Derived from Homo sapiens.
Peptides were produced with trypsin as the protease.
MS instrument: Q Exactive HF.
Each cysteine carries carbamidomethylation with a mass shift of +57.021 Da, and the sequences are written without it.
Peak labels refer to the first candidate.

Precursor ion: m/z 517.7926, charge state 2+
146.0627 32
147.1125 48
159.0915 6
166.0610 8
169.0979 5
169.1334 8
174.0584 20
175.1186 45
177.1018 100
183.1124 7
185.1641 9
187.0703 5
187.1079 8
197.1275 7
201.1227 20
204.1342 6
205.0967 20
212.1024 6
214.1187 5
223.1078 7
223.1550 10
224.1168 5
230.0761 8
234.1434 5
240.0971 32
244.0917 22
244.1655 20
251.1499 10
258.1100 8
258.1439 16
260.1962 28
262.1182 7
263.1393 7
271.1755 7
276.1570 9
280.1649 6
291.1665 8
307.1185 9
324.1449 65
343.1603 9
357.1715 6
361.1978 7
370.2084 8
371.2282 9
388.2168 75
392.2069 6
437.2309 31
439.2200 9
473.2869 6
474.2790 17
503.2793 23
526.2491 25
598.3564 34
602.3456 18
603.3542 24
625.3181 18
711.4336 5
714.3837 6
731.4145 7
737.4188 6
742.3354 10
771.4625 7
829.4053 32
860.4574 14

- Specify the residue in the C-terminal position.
  It is lysine (K).

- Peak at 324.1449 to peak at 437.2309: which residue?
  The residue mass of leucine or isoleucine (L/I) is 113.0841, which matches the gap of 113.0860.

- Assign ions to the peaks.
  147.1125 → y1
159.0915 → imm(W)
187.1079 → y2-NH3
204.1342 → y2
291.1665 → y3
324.1449 → b2
370.2084 → y4-H2O
388.2168 → y4
437.2309 → b3
598.3564 → y6
711.4336 → y7

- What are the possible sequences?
  WHIPIPSGK
Confidence: secure

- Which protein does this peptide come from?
  Transmembrane protein 87A (TMEM87A, Q8NBN3), residues 42 to 50.

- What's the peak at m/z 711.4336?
  mz=711.4336; ion=y7; description=the last 7 residues (IPIPSGK), charge 1+